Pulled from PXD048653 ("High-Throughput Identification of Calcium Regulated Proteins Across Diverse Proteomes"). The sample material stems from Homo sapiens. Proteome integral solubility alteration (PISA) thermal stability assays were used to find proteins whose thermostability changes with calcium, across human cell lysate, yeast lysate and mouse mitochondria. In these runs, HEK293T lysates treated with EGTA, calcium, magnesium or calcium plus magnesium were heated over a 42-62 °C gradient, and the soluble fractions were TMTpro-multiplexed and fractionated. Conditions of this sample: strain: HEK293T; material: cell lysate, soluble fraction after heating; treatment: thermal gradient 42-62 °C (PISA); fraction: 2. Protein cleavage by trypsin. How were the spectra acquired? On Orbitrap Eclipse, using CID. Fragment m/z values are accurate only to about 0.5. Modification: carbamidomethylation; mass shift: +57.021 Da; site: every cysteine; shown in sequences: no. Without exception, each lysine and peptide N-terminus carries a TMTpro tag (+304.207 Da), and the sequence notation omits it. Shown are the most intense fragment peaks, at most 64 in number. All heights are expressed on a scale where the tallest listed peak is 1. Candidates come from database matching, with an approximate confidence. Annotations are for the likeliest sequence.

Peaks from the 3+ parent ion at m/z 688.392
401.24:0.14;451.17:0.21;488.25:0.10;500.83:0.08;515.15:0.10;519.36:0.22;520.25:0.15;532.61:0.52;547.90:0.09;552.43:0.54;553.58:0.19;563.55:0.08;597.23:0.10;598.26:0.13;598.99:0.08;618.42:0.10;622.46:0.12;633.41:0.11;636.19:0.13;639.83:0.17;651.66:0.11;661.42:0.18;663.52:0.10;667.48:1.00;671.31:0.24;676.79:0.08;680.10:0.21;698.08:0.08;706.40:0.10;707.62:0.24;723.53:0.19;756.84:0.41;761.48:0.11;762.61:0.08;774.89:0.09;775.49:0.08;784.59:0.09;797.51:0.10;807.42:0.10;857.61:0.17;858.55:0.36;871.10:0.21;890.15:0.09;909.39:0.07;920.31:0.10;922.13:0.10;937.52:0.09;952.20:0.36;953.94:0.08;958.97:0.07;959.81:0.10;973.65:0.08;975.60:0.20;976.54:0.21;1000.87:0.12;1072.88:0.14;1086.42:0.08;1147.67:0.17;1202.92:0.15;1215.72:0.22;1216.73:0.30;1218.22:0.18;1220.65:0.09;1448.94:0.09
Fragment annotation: 401.24 b4++, 451.17 y1, 500.83 y6++, 532.61 b6++, 552.43 y2, 553.58 y2 isotope, 598.26 b7++, 633.41 y3-H2O, 651.66 y3, 671.31 b8++ or b3-NH3, 698.08 b9-H2O++, 756.84 b10++, 784.59 b4-NH3, 807.42 b11++
Suggested sequence: RLNIFDMM[+15.9949]AVTK
Confidence: 80%
Other possibilities: RLNIFDM[+15.9949]MAVTK 20%
Organism: Homo sapiens